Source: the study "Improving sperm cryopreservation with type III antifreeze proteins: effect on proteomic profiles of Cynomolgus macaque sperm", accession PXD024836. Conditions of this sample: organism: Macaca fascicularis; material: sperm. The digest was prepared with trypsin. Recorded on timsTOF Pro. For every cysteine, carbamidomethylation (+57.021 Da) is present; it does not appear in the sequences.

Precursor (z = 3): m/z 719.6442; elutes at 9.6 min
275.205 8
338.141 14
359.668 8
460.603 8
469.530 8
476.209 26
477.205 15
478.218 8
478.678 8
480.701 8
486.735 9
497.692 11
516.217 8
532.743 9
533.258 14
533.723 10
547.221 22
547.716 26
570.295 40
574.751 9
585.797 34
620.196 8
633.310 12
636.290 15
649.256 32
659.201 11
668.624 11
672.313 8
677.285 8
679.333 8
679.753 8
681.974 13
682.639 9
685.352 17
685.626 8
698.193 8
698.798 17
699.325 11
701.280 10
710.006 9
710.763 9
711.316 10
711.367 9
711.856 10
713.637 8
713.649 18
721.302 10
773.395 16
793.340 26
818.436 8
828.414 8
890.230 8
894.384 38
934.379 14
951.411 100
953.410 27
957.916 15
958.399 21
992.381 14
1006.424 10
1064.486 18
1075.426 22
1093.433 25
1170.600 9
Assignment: DKGCSTLDDTIGTCNDEKK, probability 90%
Chemical formula: C84H141N25O37S2
Mass error: -11.8 ppm
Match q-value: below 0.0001
Residues the ladder does not order: D1-T6, L7-D9, N15-E17
Explained peaks:
  951.41 y8
  894.38 y7
  649.26 b6
  476.21 y8^2
  793.34 y6
  1093.43 b10
  547.22 b10^2
  1075.43 b10-18
  713.65 prec-18^3
  1064.49 y9
  934.38 y8-17
  992.38 b9
  633.31 y5
  532.74 y9^2
  574.75 y10-17^2
  275.21 y2